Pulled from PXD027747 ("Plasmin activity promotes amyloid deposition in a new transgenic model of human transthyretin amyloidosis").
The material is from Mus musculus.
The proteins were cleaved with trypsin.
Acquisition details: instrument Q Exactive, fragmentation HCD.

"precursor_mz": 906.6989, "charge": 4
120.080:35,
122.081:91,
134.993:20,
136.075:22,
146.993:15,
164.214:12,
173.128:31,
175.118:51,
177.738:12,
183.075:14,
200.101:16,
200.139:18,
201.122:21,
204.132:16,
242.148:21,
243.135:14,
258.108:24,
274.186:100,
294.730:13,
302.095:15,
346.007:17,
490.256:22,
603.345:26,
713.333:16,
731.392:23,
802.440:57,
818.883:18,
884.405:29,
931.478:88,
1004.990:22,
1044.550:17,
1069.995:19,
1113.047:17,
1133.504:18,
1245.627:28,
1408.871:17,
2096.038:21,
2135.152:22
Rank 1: SLEDTKNRYCGQLQMIQEQISNLEAQITDVR - 90%
Modified residues: none; Chemical formula: C151H251N45O54S2; Calculated mass: 3622.7719 Da; Precursor mass error: -1.5 ppm; Share of listed intensity explained: 63%; Backbone bonds with an ion: 15 of 30; Source protein: Keratin, type I cytoskeletal 9 (KRT9, P35527); Protein's organism: Homo sapiens; Observed mass: 3622.766 Da; Residues whose order the peaks leave open: S1-L2, E3-Q14, I16-Q17, S21-N22, T28-D29
Labelled peaks: 274.19 -> y(2); 931.48 -> y(8); 802.44 -> y(7); 175.12 -> y(1); 173.13 -> a(2); 884.41 -> b(15)^2; 1245.63 -> y(11); 603.35 -> y(5); 258.11 -> internal QE; 731.39 -> y(6); 136.08 -> imm. Y; 490.26 -> y(4); 1004.99 -> b(17)^2; 242.15 -> internal QL; 201.12 -> b(2); 818.88 -> b(14)^2; 1133.50 -> b(19)^2; 1044.55 -> y(9); 200.10 -> internal AQ; 713.33 -> b(18)^3